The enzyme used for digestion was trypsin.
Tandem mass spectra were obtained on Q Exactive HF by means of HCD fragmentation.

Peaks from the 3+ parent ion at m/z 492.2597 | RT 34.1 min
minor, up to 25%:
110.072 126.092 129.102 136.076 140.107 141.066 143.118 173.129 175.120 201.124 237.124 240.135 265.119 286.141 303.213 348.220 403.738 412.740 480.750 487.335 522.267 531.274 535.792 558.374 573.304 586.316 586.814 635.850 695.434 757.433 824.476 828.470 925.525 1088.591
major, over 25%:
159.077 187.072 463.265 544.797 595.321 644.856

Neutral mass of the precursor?
Multiplying (m/z − 1.00728) by 3 gives a neutral mass of 1473.757 Da.

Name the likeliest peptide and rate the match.
1. DAVTYTEHAK[Propionyl]RK - fairly high

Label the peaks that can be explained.
595.321 (y9^2), 159.077 (a2), 187.072 (b2), 544.797 (y8^2), 644.856 (y10^2), 463.265 (y7^2), 237.124 (int(TY-CO)), 925.525 (y7), 695.434 (y5), 558.374 (y4), 586.814 (y9-NH3^2), 824.476 (y6), 586.316 (y9-H2O^2), 348.220 (y5^2), 265.119 (int(TY)), 136.076 (imm(Y)), 635.850 (y10-H2O^2), 173.129 (int(VT-CO)), 201.124 (int(VT)), 535.792 (y8-H2O^2), 286.141 (b3), 487.335 (y3), 110.072 (imm(H)), 129.102 (y1-H2O), 412.740 (y6^2), 522.267 (int(EHAK[Propionyl])), 1088.591 (y8), 303.213 (y2), 403.738 (y6-H2O^2)